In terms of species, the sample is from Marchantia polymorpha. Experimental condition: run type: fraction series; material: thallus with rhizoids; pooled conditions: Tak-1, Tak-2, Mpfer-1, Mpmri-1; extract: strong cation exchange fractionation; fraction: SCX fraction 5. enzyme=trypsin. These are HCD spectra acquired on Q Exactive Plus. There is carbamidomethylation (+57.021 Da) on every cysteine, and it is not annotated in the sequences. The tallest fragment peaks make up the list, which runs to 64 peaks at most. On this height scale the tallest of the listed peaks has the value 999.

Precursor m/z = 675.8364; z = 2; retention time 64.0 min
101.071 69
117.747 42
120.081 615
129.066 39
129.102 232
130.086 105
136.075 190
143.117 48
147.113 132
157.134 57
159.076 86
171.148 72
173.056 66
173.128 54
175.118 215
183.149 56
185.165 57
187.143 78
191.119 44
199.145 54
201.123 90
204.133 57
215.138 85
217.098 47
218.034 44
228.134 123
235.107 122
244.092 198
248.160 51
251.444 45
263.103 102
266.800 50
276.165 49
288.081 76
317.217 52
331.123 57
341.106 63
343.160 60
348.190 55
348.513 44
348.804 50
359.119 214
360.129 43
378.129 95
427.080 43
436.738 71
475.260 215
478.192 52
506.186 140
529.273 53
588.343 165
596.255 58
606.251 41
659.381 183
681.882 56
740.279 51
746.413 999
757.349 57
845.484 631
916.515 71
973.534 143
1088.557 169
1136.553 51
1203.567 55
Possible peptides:
#1 FDDGAVSAISVNR	0.99
PTMs: none; Bond coverage: 9 of 12
Matched peaks:
m/z 101.071: int(GA-CO)
m/z 120.081: imm(F)
m/z 129.066: int(GA)
m/z 159.076: int(SA)
m/z 173.056: int(DG)
m/z 173.128: int(IS-CO)
m/z 175.118: y1
m/z 201.123: int(IS)
m/z 228.134: int(GAV)
m/z 235.107: a2
m/z 244.092: int(DGA)
m/z 263.103: b2
m/z 288.081: int(DDG)
m/z 343.160: int(DGAV)
m/z 359.119: int(DDGA)
m/z 378.129: b3
m/z 475.260: y4
m/z 478.192: a5
m/z 506.186: b5
m/z 588.343: y5
m/z 659.381: y6
m/z 746.413: y7
m/z 845.484: y8
m/z 916.515: y9
m/z 973.534: y10
m/z 1088.557: y11